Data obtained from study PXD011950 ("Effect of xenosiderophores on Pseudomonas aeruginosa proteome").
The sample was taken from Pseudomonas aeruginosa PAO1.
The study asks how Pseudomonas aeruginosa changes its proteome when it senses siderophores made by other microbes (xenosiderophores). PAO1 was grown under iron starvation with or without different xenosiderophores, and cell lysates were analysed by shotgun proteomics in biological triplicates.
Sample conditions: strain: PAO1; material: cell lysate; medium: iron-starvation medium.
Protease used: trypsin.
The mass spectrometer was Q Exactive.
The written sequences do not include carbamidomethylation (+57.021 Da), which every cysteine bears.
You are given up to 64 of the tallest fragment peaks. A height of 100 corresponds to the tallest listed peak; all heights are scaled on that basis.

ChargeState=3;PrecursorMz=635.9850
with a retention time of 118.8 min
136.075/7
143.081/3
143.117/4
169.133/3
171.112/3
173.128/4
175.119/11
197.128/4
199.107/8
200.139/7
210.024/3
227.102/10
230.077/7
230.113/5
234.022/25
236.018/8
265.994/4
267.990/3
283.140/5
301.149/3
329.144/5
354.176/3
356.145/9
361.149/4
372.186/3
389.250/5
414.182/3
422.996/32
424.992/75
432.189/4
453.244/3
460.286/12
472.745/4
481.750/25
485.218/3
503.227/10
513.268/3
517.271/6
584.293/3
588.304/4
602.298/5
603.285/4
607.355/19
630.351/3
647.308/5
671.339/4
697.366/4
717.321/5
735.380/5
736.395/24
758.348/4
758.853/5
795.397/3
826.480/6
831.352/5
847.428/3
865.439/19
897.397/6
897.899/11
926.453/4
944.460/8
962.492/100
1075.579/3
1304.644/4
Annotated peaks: 175.119 y1 | 389.250 y3 | 460.286 y4 | 607.355 y5 | 736.395 y6 | 865.439 y7 | 962.492 y8 | 481.750 y8²⁺ | 1075.579 y9 | 1304.644 y11 | 143.081 b2 | 361.149 b4 | 432.189 b5 | 503.227 b6 | 602.298 b7 | 717.321 b8 | 847.428 y7-H2O | 472.745 y8-H2O²⁺ | 414.182 b5-H2O | 485.218 b6-H2O | 143.117 AV-CO internal | 171.112 AV internal | 199.107 PE-CO internal | 227.102 PE internal | 230.077 DN internal | 230.113 SAA internal | 329.144 VDN internal | 356.145 PEE internal
Proposed peptide: AAMSAAVDNLPEEFATLR (very high)
PTMs: none
Molecular formula: C82H132N22O28S
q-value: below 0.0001
Organism: Pseudomonas aeruginosa
Observed mass: 1904.933 Da
Residues the ladder does not order: M3-S4, T16-L17